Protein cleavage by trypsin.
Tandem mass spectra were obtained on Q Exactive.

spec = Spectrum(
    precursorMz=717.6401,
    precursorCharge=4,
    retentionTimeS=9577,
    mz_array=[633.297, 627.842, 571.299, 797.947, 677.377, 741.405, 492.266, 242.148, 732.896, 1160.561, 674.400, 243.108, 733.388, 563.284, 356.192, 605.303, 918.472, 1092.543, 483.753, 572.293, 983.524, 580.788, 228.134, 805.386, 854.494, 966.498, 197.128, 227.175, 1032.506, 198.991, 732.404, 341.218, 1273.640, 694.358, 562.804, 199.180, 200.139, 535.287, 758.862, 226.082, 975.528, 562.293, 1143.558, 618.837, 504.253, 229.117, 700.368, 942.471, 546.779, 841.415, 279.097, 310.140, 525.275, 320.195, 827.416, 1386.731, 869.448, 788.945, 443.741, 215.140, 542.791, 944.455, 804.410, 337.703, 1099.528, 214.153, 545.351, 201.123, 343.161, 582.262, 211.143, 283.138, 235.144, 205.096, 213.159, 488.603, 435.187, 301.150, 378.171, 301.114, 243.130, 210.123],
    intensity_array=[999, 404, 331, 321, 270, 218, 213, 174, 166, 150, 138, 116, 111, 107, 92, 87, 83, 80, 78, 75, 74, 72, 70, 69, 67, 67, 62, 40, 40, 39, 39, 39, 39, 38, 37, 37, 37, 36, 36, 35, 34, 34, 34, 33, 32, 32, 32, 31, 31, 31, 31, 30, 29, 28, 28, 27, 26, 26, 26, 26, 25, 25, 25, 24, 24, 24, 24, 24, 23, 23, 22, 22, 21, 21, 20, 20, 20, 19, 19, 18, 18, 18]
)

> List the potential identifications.
GKDYVNQLNQILQVLGTPPDETLRR
Confidence in the match: secure

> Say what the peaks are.
y4 at 545.351, y5 at 674.400, y5 2+ at 337.703, y7 2+ at 443.741, y8 at 983.524, y8 2+ at 492.266, y9 2+ at 542.791, y10 2+ at 571.299, y11 2+ at 627.842, y12 2+ at 677.377, y13 2+ at 741.405, y14 2+ at 797.947, y15 2+ at 854.494, y17 2+ at 975.528, b3 at 301.150, b5 at 563.284, b7 at 805.386, b8 at 918.472, b9 at 1032.506, b10 at 1160.561, b10 2+ at 580.788, b11 at 1273.640, b12 at 1386.731, y7-NH3 at 869.448, y8-NH3 at 966.498, y8-NH3 2+ at 483.753, y10-H2O 2+ at 562.293, y11-H2O 2+ at 618.837, y13-H2O 2+ at 732.404, y13-NH3 2+ at 732.896, y14-H2O 2+ at 788.945, b3-H2O at 283.138, b10-NH3 at 1143.558, a5 at 535.287, int. TL-H2O at 197.128, int. IL-CO at 199.180, int. LN-CO at 200.139, int. VL at 213.159, int. QL-CO at 214.153, int. TL at 215.140, int. IL at 227.175, int. LN at 228.134, int. QL at 242.148, int. NQ at 243.108, int. DY at 279.097, int. PPD at 310.140, int. LQV at 341.218, int. NQL at 356.192